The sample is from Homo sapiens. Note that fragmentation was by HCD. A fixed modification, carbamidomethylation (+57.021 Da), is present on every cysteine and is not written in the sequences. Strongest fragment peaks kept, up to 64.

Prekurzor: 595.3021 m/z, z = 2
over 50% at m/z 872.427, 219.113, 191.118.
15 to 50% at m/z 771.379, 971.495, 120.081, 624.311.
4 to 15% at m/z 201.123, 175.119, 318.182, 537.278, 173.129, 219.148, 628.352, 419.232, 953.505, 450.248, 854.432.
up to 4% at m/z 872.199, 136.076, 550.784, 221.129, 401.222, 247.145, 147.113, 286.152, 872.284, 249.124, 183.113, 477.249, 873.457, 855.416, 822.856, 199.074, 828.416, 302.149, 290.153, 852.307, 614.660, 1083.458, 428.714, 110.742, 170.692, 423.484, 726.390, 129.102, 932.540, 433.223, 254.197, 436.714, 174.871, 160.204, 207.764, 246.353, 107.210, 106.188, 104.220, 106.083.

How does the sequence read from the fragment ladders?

A neutral mass of 1188.590 Da follows from the precursor at m/z 595.3021 with charge 2+.

Take water plus a proton (19.018) as the start and read the y series from the C-terminus:
y1 175.119: +156.101 = R
y3 450.248: +275.129 = a gap, perhaps F + Q, or K + M(+15.99)
y4 537.278: +87.030 = S
y5 624.311: +87.033 = S
y6 771.379: +147.068 = F
y7 872.427: +101.048 = T
y8 971.495: +99.068 = V
The whole peptide (MH+) lies 218.10 above the last y ion, matching a gap, perhaps A + F

Stepping through the b ions from the N-terminus, beginning from a proton (1.007):
b2 219.113: +218.106 = a gap, perhaps A + F
b3 318.182: +99.069 = V
b4 419.232: +101.050 = T

Together the steps give [gap 218.106]VTFSS[gap 275.129]R, with each open stretch written as its mass.

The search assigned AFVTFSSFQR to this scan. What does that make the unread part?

AF weighs 218.106, for the gap of 218.106.
FQ weighs 275.127, for the gap of 275.129.
Calculated mass 1188.593 Da; observed 1188.590 Da.

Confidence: 99%
Marked peaks: 120.08 -> F immonium; 173.13 -> int(VT-28); 175.12 -> y_1; 183.11 -> int(VT-18); 191.12 -> a_2; 201.12 -> int(VT); 219.11 -> b_2; 219.15 -> int(FV-28); 221.13 -> int(TF-28); 247.15 -> int(FV); 249.12 -> int(TF); 286.15 -> y_2-17; 318.18 -> b_3; 401.22 -> b_4-18; 419.23 -> b_4; 433.22 -> y_3-17; 436.71 -> y_7^2; 450.25 -> y_3; 477.25 -> y_8-18^2; 537.28 -> y_4; 550.78 -> y_9-18^2; 624.31 -> y_5; 771.38 -> y_6; 872.43 -> y_7; 971.50 -> y_8